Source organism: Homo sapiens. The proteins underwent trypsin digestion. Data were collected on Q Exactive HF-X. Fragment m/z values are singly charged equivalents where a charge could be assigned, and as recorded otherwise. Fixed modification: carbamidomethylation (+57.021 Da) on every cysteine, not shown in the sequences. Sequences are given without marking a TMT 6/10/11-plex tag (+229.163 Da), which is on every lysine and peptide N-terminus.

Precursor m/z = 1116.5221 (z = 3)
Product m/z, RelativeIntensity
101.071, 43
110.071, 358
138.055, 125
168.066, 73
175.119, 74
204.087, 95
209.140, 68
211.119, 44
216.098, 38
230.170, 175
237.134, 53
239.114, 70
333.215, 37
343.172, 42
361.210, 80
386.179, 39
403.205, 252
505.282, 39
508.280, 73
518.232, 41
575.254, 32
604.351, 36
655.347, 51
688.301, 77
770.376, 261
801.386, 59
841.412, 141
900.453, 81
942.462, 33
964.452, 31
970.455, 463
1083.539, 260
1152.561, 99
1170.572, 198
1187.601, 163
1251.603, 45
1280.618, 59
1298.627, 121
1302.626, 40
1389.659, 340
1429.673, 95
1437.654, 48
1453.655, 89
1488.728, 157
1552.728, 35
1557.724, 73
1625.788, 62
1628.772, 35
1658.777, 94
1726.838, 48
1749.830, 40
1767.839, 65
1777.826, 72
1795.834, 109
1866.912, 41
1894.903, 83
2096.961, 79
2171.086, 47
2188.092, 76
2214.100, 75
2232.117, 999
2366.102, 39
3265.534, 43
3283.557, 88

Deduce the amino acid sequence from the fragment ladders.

Precursor: m/z 1116.5221; charge: 3+; neutral mass: 3346.544 Da.

The y series goes from the C-terminus, and its starting value is water plus a proton (19.018):
y1 175.119: +156.101 = R
y3 403.205: +228.086 = possibly M + P, or N + N (order not shown)
y4 518.232: +115.027 = D
y(n) 964.452: +446.220 = a gap (residues unknown)
y(n) 1251.603: +287.151 = possibly M + R (order not shown)
y(n) 1453.655: +202.052 = possibly D + S (order not shown)
y(n) 1552.728: +99.073 = V
Whole peptide (MH+) minus the last y ion: 1794.82 = a gap (residues unknown)

Starting from a proton (1.007), the b series reads from the N-terminus:
b1 361.210: +360.203 = M with the terminal +229.16
b2 508.280: +147.070 = F
b3 655.347: +147.067 = F
b4 770.376: +115.029 = D
b5 841.412: +71.036 = A
b6 970.455: +129.043 = E
b7 1083.539: +113.084 = L/I
b8 1170.572: +87.033 = S
b9 1298.627: +128.055 = Q
b10 1429.673: +131.046 = M
b11 1557.724: +128.051 = Q
b12 1658.777: +101.053 = T
b13 1795.834: +137.057 = H
b14 1894.903: +99.069 = V
b16 2096.961: +202.058 = possibly A + M, or D + S (order not shown)

From these steps alone: MFFDAELSQMQTHV[gap 202.058][gap 287.151][gap 446.220]D[gap 228.086]R. Mass does not tell L from I, so L stands for either.

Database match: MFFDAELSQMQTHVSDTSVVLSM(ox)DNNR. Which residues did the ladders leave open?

SD accounts for the 202.058 gap (calc. 202.059).
TSV accounts for the 287.151 gap (calc. 287.148).
VLSM(ox) accounts for the 446.220 gap (calc. 446.220).
NN accounts for the 228.086 gap (calc. 228.086).
Total: 3346.547 Da calculated, 3346.544 Da from the precursor.

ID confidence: 99%
Ions assigned: 970.455 b6 | 110.071 imm(H) | 1389.659 y13-CH4SO | 770.376 b4 | 1083.539 b7 | 403.205 y3 | 1170.572 b8 | 230.170 tag ion | 1187.601 y11-CH4SO | 1488.728 y14-CH4SO | 841.412 b5 | 1298.627 b9 | 1795.834 b13 | 1152.561 b8-H2O | 1429.673 b10 | 1658.777 b12 | 1453.655 y13 | 1894.903 b14 | 900.453 y8-CH4SO | 361.210 b1 | 2096.961 b16 | 688.301 y6-CH4SO | 175.119 y1 | 508.280 b2 | 1557.724 b11 | 1777.826 b13-H2O | 239.114 TH internal | 209.140 HV-CO internal | 1767.839 a13 | 1625.788 y15-CH4SO | 1280.618 b9-H2O | 801.386 y7-CH4SO | 237.134 HV internal | 655.347 b3 | 1726.838 y16-CH4SO | 1251.603 y11 | 211.119 TH-CO internal | 101.071 imm(Q) | 518.232 y4 | 1866.912 a14 | 1302.626 y12-CH4SO | 386.179 y3-NH3 | 2366.102 b19-H2O | 216.098 SQ internal | 333.215 a1 | 1552.728 y14 | 942.462 a6 | 964.452 y8